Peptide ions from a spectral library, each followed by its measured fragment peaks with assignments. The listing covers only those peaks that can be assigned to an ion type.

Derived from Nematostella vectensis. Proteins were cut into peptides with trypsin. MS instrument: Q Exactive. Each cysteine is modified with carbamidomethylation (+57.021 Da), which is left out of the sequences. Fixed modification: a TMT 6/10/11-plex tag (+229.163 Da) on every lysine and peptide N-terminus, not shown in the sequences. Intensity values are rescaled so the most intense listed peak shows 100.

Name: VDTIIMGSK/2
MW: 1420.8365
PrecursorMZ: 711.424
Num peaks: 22
230.170 100 tag ion
301.243 14 a(1)
329.238 15 b(1)
376.275 20 y(1)
444.264 24 b(2)
463.308 6 y(2)
517.319 5 a(3)
520.329 19 y(3)
545.313 17 b(3)
630.404 4 a(4)
640.388 3 b(4)-H2O
651.367 17 y(4)
658.395 20 b(4)
702.419 5 precursor-H2O 2+
743.486 3 a(5)
764.452 18 y(5)
771.479 20 b(5)
877.538 5 y(6)
902.519 8 b(6)
959.540 3 b(7)
978.583 14 y(7)
1093.609 11 y(8)
P(correct): 0.99

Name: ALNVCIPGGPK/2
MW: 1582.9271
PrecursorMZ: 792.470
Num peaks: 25
133.043 4 C(cam) immonium
212.103 5 int. PGG
230.170 85 tag ion
273.211 12 a(1)
301.206 28 b(1)
376.275 24 y(1)
386.297 4 a(2)
414.290 15 b(2)
473.327 19 y(2)
528.333 27 b(3)
530.349 10 y(3)
599.407 9 a(4)
627.402 16 b(4)
684.422 100 y(5)
759.436 10 a(5)
783.955 7 precursor-NH3 2+
787.431 42 b(5)
797.509 5 y(6)
872.520 8 a(6)
900.515 24 b(6)
957.536 10 y(7)
1056.606 4 y(8)
1111.619 3 b(9)
1170.652 5 y(9)
1283.736 3 y(10)
P(correct): 0.99

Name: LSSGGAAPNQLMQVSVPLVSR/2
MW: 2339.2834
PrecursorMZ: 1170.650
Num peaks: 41
175.118 34 y(1)
183.149 6 int. PL-CO
211.144 14 int. PL
212.103 8 int. PN
230.170 100 tag ion
262.151 15 y(2)
310.211 11 int. VPL
315.259 30 a(1)
340.161 14 int. PNQ
343.253 48 b(1)
344.193 6 y(3)-NH3
361.220 9 y(3)
402.292 5 a(2)
430.285 23 b(2)
453.246 5 int. PNQL
489.322 6 a(3)
517.318 13 b(3)
554.328 14 y(5)-NH3
571.355 64 y(5)
574.339 13 b(4)
584.287 4 int. PNQLM
631.359 30 b(5)
670.423 10 y(6)
674.401 20 a(6)
702.396 59 b(6)
712.342 6 int. PNQLMQ
745.439 16 a(7)
757.453 20 y(7)
773.433 80 b(7)
856.528 10 y(8)
984.581 8 y(9)
1112.587 23 b(10)
1115.624 14 y(10)
1225.671 17 b(11)
1228.702 11 y(11)
1356.722 6 b(12)
1470.817 4 y(13)
1484.769 7 b(13)
1567.859 33 y(14)
1638.883 8 y(15)
1998.049 5 y(20)
P(correct): 0.99